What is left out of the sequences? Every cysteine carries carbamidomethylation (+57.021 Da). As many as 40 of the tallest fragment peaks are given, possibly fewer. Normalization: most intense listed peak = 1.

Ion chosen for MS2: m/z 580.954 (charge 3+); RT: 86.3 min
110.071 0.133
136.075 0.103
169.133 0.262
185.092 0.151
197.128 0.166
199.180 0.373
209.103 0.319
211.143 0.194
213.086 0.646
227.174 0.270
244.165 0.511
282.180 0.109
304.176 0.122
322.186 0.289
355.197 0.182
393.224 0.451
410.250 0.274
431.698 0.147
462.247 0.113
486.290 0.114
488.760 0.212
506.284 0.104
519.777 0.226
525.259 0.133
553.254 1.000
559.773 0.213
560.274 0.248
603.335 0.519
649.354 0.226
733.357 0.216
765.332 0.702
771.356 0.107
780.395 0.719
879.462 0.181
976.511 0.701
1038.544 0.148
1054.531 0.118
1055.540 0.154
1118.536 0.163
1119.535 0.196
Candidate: HAIACPDPVMYLEPK [confident, 99%]
PTMs: only the fixed ones | Molecular formula: C78H121N19O22S2 | Share of listed intensity explained: 69% | Bonds covered: 10 of 14 | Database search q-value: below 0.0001 | Neutral mass: 1739.840 Da | Order not fixed by the main ion series: H1-A2, P6-D7, L12-E13, P14-K15
Identified fragments:
110.071  imm H
136.075  imm Y
169.133  internal-PV-28
185.092  internal-PD-28
197.128  internal-PV
209.103  b2
213.086  internal-PD
244.165  y2
304.176  b3-18
322.186  b3
355.197  y3-18
393.224  b4
431.698  b8^2
486.290  y4
488.760  y8^2
525.259  a5
553.254  b5
649.354  y5
733.357  internal-PVMYLE
765.332  b7
780.395  y6
879.462  y7
976.511  y8

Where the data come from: Source organism: Mycobacterium tuberculosis H37Rv. Proteolysis: trypsin. Run on Orbitrap Eclipse.